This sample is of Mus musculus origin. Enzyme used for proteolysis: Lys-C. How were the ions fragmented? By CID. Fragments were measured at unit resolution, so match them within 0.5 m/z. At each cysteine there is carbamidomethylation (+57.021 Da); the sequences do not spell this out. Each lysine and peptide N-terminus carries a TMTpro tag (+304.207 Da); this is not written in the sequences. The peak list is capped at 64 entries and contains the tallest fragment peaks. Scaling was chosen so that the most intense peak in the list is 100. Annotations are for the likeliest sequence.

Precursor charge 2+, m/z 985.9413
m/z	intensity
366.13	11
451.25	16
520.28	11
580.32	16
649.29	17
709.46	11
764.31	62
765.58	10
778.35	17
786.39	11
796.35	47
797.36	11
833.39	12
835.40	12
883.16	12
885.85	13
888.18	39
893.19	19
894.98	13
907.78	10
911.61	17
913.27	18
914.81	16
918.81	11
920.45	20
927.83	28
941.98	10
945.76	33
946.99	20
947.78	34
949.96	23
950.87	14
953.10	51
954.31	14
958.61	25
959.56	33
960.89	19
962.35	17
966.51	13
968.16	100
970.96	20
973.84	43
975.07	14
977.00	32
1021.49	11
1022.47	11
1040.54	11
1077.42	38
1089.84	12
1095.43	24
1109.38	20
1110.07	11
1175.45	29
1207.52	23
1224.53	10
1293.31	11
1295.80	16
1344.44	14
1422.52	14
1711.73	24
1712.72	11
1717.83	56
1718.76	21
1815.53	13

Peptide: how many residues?
It has 11 residues.

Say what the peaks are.
451.25	y1
580.32	y2
709.46	y3
796.35	y4
911.61	y5
1040.54	y6
1207.52	y7
520.28	b2
649.29	b3
764.31	b4
1175.45	b7
778.35	y4-H2O
1109.38	y7-H3PO4
1224.53	y8-H3PO4
833.39	b5-H3PO4
913.27	b5-H2O
962.35	b6-H3PO4
1077.42	b7-H3PO4
1422.52	b10-H3PO4
977.00	precursor-H2O++
797.36	y4 13C

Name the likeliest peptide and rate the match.
* SQEDS(ph)EDSEEK | very strong, 99%

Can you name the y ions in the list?
y1, y2, y3, y4, y5, y6 and y7.

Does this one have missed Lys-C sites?
Zero missed sites.

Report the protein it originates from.
Nuclear ubiquitous casein and cyclin-dependent kinase substrate 1 (Nucks1, Q80XU3), residues 54 to 64.

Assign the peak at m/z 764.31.
The ion at m/z 764.31 is b4, corresponding to the first 4 residues (SQED), charge 1+.